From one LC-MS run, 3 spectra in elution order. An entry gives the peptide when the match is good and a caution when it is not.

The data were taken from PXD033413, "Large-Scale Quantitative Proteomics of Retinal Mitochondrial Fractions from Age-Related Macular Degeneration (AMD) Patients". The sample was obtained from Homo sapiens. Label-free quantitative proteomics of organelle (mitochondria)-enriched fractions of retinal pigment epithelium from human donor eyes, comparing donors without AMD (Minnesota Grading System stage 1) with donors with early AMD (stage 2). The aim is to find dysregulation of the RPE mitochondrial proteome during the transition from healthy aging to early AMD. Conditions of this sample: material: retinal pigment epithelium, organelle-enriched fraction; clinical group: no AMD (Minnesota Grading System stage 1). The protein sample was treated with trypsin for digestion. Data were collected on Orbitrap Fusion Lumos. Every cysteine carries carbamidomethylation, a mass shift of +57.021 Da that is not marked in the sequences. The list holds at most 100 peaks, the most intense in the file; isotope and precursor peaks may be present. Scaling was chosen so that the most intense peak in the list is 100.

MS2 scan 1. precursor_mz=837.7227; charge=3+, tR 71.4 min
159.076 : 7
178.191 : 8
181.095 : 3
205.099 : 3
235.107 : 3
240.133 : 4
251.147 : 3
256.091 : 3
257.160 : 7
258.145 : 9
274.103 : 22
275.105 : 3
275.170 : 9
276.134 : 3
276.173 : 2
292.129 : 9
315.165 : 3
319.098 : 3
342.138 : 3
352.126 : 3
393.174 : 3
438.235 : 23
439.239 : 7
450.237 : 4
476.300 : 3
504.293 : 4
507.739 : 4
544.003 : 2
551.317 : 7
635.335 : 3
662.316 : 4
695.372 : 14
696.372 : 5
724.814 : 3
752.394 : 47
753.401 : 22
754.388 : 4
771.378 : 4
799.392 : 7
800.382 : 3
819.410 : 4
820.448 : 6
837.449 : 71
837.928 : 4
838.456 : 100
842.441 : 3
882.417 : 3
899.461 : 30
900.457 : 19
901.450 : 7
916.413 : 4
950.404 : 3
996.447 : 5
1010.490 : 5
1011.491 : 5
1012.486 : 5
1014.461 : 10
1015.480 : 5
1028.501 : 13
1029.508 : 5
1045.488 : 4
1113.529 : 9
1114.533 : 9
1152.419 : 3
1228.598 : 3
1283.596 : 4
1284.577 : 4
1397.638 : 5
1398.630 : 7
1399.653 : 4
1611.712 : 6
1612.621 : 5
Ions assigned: none
Potential peptides: none found
Observed mass: 2510.146 Da

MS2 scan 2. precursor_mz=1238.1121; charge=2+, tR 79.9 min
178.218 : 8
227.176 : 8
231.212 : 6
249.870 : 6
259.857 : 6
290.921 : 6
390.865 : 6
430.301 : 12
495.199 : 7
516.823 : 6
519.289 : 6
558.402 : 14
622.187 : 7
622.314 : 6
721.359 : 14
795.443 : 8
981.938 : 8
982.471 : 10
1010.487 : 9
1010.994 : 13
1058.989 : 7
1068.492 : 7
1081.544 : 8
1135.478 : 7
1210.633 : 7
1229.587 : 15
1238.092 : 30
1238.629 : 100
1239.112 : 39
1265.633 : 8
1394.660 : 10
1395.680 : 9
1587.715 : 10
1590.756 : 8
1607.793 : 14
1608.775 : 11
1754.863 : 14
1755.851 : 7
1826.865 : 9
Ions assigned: 227.176 = b2 | 430.301 = y4 | 558.402 = y5 | 721.359 = b7 | 982.471 = b9 | 1010.487 = y18²⁺ | 1010.994 = y18²⁺+i | 1058.989 = b19²⁺ | 1081.544 = b10 | 1229.587 = parent-NH3²⁺ | 1265.633 = y11 | 1394.660 = y12 | 1587.715 = b14 | 1590.756 = y14-NH3 | 1607.793 = y14 | 1754.863 = y15
Potential peptides:
1) ILNN(+0.98)GHAFNVEFDDSQDKAVLK | 0.90
2) ILN(+0.98)NGHAFNVEFDDSQDKAVLK | 0.05
Calculated mass: 2474.2078 Da; Share of listed intensity explained: 36%; Bonds covered: 11 of 21; Observed mass: 2474.210 Da

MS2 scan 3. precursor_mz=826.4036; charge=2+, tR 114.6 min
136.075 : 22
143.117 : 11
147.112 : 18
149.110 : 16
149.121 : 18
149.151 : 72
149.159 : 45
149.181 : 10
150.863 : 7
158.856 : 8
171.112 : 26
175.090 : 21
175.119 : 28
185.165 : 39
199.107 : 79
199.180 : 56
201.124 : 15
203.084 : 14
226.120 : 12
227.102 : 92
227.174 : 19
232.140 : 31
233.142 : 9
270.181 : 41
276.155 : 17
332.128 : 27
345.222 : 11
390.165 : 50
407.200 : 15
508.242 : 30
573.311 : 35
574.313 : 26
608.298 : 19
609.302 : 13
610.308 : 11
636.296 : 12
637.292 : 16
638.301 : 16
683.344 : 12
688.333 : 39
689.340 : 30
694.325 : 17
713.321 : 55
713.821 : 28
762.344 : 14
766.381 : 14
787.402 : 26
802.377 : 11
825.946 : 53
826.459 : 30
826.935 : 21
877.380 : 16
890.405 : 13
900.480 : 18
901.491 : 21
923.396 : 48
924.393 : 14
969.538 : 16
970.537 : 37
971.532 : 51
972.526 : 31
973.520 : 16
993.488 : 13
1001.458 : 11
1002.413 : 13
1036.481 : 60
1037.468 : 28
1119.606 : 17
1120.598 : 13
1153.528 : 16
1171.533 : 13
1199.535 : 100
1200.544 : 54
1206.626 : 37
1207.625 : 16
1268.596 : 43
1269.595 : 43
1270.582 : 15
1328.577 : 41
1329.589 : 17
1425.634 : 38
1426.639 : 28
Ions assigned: 136.075 = imm. Y | 147.112 = y1 | 199.180 = a2 | 227.174 = b2 | 276.155 = y2 | 390.165 = y3-NH3 | 407.200 = y3 | 508.242 = y4 | 694.325 = y5 | 713.321 = y11²⁺ | 713.821 = y11²⁺+i | 923.396 = y7 | 924.393 = y7+i | 1036.481 = y8 | 1199.535 = y9 | 1200.544 = y9+i | 1328.577 = y10 | 1329.589 = y10+i | 1425.634 = y11 | 1426.639 = y11+i
Potential peptides:
1) ILPEYLS(+27.99)NWTMEK | 0.90
Calculated mass: 1650.7963 Da; Share of listed intensity explained: 32%; Bonds covered: 10 of 12; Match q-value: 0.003; Observed mass: 1650.793 Da